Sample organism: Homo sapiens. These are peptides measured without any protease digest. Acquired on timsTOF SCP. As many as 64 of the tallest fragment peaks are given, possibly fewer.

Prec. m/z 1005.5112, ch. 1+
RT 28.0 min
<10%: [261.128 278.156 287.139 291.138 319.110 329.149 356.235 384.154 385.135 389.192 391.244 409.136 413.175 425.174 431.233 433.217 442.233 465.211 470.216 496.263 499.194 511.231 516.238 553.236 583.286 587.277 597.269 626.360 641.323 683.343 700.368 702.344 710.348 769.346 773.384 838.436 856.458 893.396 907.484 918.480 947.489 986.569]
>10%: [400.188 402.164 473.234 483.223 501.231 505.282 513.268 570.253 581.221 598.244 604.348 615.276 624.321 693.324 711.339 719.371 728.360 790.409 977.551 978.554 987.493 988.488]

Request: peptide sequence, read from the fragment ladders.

With m/z 1005.5112 and charge 1+, the precursor has a neutral mass of 1004.504 Da.

The y series is read from the C-terminus and starts from water plus a proton (19.018):
y2 278.156: +259.138 = maybe K + M; order not shown
y3 391.244: +113.088 = L/I
y4 505.282: +114.038 = N
y5 604.348: +99.066 = V
y6 719.371: +115.023 = D
y7 790.409: +71.038 = A
y8 918.480: +128.071 = Q
From the final y ion to the whole peptide (MH+): 87.03 = S

b ions in order from the N-terminus, measured from a proton (1.007):
b? 287.139: +286.132 = a stretch that the mass alone does not identify
b? 402.164: +115.025 = D
b? 501.231: +99.067 = V
b? 615.276: +114.045 = N
b? 728.360: +113.084 = L/I
b? 856.458: +128.098 = K
Last b -> MH+ - H2O (whole peptide): 131.04 = M

Assigned peptide SQADVNLKM, theoretical mass 1004.496 Da. Telling L from I takes more than these masses.

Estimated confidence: almost certain, 99%
Assignments:
  278.156 y2
  287.139 b3
  329.149 int. DVN
  356.235 int. NLK
  384.154 b4-H2O
  385.135 b4-NH3
  391.244 y3
  400.188 int. ADVN
  402.164 b4
  442.233 int. DVNL
  473.234 a5
  483.223 b5-H2O
  501.231 b5
  505.282 y4
  587.277 a6
  597.269 b6-H2O
  598.244 b6-NH3
  604.348 y5
  615.276 b6
  700.368 a7
  702.344 y6-NH3
  710.348 b7-H2O
  711.339 b7-NH3
  719.371 y6
  728.360 b7
  773.384 y7-NH3
  790.409 y7
  838.436 b8-H2O
  856.458 b8
  918.480 y8
  987.493 parent-H2O
  988.488 parent-NH3